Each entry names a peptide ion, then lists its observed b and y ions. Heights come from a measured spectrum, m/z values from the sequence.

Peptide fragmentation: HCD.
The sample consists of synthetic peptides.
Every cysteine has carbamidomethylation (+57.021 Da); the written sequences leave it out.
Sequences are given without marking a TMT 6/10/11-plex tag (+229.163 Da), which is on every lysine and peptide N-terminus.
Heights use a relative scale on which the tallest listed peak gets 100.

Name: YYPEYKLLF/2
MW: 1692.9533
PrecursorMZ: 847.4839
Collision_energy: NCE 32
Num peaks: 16
393.234 58 b1
556.297 72 b2
569.839 3 y7^2+
651.371 6 y8^2+
651.860 45 b6^2+
653.350 1 b3
708.402 72 b7^2+
749.512 12 y4
764.944 90 b8^2+
782.392 16 b4
912.576 18 y5
945.456 8 b5
1041.618 6 y6
1138.671 100 y7
1301.734 39 y8
1302.714 17 b6

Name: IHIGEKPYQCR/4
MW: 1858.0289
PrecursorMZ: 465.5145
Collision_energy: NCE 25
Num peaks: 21
175.119 3 y1
240.660 17 b2^2+
297.202 7 b3^2+
325.713 7 b4^2+
343.254 10 b1
362.166 16 y5^2+
379.578 31 b6^3+
390.234 9 b5^2+
411.929 1 b7^3+
460.582 10 y9^3+
463.208 4 y3
480.313 64 b2
506.268 1 y10^3+
508.969 2 b9^3+
540.795 11 y6^2+
568.863 13 b6^2+
605.316 12 y7^2+
626.271 4 y4
633.827 100 y8^2+
690.369 16 y9^2+
723.324 29 y5

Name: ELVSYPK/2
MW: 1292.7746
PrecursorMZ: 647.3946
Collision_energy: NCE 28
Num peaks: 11
359.213 45 b1
376.276 11 y1
472.297 46 b2
473.328 100 y2
571.365 60 b3
636.392 19 y3
658.397 28 b4
723.424 51 y4
821.461 43 b5
822.492 44 y5
935.576 21 y6

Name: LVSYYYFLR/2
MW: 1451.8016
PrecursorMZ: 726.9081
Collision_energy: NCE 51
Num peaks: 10
175.119 34 y1
288.203 4 y2
343.254 100 b1
435.271 3 y3
442.323 25 b2
529.355 43 b3
598.335 1 y4
692.418 18 b4
761.398 1 y5
855.481 4 b5

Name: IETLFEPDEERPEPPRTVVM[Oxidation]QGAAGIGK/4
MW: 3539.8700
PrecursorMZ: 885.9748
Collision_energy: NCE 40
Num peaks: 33
343.254 45 b1
376.276 31 y1
433.297 73 y2
472.297 51 b2
546.381 11 y3
573.345 59 b3
603.403 62 y4
674.440 42 y5
686.429 73 b4
703.732 4 y18^3+
722.374 4 b16^3+
745.477 18 y6
746.746 11 y19^3+
789.760 8 y20^3+
794.906 23 b11^2+
802.498 37 y7
815.469 4 y14^2+
833.497 68 b5
843.433 4 b12^2+
860.453 9 y22^3+
863.995 11 y15^2+
907.954 46 b13^2+
928.517 7 y16^2+
930.557 13 y8
962.540 100 b6
977.043 12 y17^2+
1059.592 5 b7
1077.592 5 y9
1133.581 5 b17^2+
1174.619 51 b8
1303.662 11 b9
1432.704 6 b10
1583.308 7 b27^2+

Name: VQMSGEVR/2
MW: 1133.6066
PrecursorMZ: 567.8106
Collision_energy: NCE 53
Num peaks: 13
175.119 100 y1
274.187 31 y2
329.239 48 b1
403.230 2 y3
457.297 58 b2
460.251 5 y4
547.283 5 y5
588.338 15 b3
675.370 16 b4
678.324 4 y6
732.391 12 b5
806.383 2 y7
861.434 3 b6

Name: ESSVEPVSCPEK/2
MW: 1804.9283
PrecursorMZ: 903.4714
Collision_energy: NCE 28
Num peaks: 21
359.213 24 b1
376.276 30 y1
446.245 14 b2
523.281 3 y7^2+
533.277 18 b3
602.371 50 y3
632.345 35 b4
761.388 100 b5
762.402 38 y4
849.434 29 y5
858.441 6 b6
948.502 4 y6
957.509 21 b7
1044.541 12 b8
1045.555 86 y7
1174.598 22 y8
1204.572 15 b9
1273.666 5 y9
1360.698 7 y10
1430.667 8 b11
1447.730 11 y11